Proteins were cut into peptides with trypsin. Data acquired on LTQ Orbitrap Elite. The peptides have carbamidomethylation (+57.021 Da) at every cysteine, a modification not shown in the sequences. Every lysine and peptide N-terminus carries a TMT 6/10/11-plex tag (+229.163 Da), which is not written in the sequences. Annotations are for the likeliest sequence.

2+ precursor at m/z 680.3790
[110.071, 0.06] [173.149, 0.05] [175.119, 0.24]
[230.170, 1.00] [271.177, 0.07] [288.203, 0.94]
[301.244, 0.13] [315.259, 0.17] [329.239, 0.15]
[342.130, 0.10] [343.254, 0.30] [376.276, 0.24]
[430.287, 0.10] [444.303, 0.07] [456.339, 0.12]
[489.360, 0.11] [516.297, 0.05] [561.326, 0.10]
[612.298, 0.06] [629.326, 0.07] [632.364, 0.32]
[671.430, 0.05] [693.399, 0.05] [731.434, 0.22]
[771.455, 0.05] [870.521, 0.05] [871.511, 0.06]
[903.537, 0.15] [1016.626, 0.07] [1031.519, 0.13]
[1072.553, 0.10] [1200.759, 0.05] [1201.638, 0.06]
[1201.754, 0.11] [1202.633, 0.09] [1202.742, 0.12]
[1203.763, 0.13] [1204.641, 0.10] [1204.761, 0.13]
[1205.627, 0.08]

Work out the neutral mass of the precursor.
By the relation M = (m/z − 1.00728) × 2, M is 1358.743 Da.

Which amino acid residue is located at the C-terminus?
R (arginine).

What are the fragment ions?
230.170,cleaved tag
288.203,y2
632.364,b4
175.119,y1
731.434,b5
329.239,b1
301.244,a1
1031.519,y9
561.326,b3
1072.553,b8
342.130,int. PED
430.287,b2
629.326,y5
271.177,y2-NH3
612.298,y5-NH3

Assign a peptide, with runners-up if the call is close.
VTMAVPEDLR (confidence 0.99)

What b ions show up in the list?
b1, b2, b3, b4, b5 and b8.

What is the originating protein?
FMR1 autosomal homolog 2 (Fxr2, A0A8J8YNR6), residues 213 to 222; the same sequence is also encoded elsewhere (other genes: 1).

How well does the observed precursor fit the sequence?
The calculated value is m/z 680.3788, and the resulting error is +0.3 ppm.